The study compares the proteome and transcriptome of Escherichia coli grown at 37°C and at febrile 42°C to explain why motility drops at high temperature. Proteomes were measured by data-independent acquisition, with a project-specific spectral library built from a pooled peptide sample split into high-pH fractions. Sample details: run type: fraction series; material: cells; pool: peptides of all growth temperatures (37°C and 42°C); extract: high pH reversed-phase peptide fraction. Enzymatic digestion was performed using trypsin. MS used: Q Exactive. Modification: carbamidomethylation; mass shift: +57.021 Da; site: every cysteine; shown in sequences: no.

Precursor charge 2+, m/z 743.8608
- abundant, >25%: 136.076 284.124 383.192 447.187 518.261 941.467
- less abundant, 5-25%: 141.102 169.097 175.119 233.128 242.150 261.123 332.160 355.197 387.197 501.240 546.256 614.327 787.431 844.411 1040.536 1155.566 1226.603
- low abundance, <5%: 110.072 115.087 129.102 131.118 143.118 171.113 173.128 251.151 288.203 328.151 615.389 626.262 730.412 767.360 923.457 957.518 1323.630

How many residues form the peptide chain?
13 residues in total.

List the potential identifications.
YPADVPTEINPDR
Certainty: secure

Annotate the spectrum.
m/z 941.467: y8
m/z 284.124: int PAD
m/z 447.187: b4
m/z 136.076: imm. Y
m/z 383.192: int PADV
m/z 518.261: a5
m/z 175.119: y1
m/z 261.123: b2
m/z 233.128: a2
m/z 1226.603: y11
m/z 546.256: b5
m/z 1155.566: y10
m/z 1040.536: y9
m/z 169.097: int PA
m/z 614.327: y5
m/z 501.240: y4
m/z 141.102: int PA-CO
m/z 387.197: y3
m/z 844.411: y7
m/z 332.160: b3
m/z 923.457: y8-H2O
m/z 328.151: int PTE